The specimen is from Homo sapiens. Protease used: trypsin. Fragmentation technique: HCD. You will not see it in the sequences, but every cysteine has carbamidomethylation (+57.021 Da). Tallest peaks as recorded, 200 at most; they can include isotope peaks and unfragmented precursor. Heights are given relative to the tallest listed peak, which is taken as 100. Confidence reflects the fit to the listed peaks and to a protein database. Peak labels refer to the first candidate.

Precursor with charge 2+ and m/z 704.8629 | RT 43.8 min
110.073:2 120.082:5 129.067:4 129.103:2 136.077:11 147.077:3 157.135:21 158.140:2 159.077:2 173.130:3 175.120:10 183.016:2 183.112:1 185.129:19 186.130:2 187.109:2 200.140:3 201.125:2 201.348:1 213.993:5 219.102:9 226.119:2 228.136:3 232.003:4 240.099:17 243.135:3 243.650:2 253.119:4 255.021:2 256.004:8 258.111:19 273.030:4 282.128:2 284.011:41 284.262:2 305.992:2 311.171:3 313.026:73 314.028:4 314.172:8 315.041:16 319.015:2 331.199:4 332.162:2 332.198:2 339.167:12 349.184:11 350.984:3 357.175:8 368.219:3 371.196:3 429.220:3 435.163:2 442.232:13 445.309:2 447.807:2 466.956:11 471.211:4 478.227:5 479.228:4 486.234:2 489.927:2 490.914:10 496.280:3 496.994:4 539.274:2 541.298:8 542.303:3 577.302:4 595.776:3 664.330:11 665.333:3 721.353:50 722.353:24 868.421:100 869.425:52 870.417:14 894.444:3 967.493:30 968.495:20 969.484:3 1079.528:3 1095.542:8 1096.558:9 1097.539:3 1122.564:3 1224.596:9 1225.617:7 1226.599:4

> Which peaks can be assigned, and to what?
868.421 [y8] | 869.425 [y8 M+1] | 721.353 [y7] | 967.493 [y9] | 722.353 [y7 M+1] | 157.135 [a2] | 968.495 [y9 M+1] | 185.129 [b2] | 258.111 [internal EQ] | 240.099 [internal EQ-H2O] | 442.232 [b4] | 349.184 [y3] | 664.330 [y6] | 175.120 [y1] | 1224.596 [y11] | 314.172 [b3] | 541.298 [b5] | 1095.542 [y10] | 478.227 [y4] | 120.082 [immonium F] | 577.302 [y5] | 542.303 [b5 M+1] | 371.196 [internal LEQ] | 228.136 [internal QV] | 665.333 [y6 M+1] | 243.135 [internal LE] | 200.140 [internal QV-CO] | 187.109 [internal SV] | 539.274 [y10-H2O++] | 332.162 [y3-NH3] | 186.130 [b2 M+1] | 158.140 [a2 M+1]

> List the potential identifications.
ALEQVFGSVESSR - 99%

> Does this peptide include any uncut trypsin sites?
None were missed.

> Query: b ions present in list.
b2, b3, b4 and b5.

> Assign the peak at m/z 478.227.
mz=478.227; ion=y4; description=the last 4 residues (ESSR), charge 1+

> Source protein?
Paraneoplastic antigen Ma1 (PNMA1, Q8ND90), residues 232 to 244.